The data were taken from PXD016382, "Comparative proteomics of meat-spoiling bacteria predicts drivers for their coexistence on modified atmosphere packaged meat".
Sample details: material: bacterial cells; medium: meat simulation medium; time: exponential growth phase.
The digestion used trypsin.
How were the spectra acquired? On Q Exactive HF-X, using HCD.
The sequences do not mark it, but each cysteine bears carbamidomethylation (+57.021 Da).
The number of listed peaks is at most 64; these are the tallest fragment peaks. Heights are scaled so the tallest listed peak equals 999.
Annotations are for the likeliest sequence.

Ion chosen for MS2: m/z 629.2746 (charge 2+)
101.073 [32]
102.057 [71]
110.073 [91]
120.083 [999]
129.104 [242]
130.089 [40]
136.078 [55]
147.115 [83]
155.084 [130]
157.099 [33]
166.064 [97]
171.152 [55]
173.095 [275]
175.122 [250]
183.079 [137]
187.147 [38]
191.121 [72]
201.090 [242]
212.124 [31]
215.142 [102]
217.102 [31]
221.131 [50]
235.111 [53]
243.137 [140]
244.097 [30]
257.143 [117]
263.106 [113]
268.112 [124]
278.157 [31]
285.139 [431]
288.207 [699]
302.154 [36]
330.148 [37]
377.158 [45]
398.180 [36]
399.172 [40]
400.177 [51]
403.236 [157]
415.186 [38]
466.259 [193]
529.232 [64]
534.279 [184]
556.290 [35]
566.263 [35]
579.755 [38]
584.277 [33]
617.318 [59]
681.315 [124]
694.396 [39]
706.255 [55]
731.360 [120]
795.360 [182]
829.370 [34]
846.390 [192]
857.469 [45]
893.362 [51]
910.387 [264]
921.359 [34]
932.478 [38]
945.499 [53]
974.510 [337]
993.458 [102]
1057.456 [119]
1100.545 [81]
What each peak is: 102.06 a(1)+; 120.08 imm. F; 173.10 a(2)+; 175.12 y(1)+; 183.08 b(2)-H2O+; 201.09 b(2)+; 235.11 internal FD-CO; 263.11 internal FD; 288.21 y(2)+; 330.15 b(3)-H2O+; 398.18 y(6)++; 403.24 y(3)+; 529.23 y(8)++; 534.28 y(4)+; 617.32 y(5)-CH4SO+; 681.32 y(5)+; 706.26 b(6)-H2O+; 731.36 y(6)-CH4SO+; 795.36 y(6)+; 846.39 y(7)-CH4SO+; 893.36 y(7)-NH3+; 910.39 y(7)+; 993.46 y(8)-CH4SO+; 1057.46 y(8)+
Leading candidate: EAFDNM(+15.99)MDIR (very strong)
PTMs: oxidation on M6 | Elemental formula: C51H80N14O19S2 | Calculated mass: 1256.5166 Da | Error: +14.4 ppm | Bonds covered: 8 of 9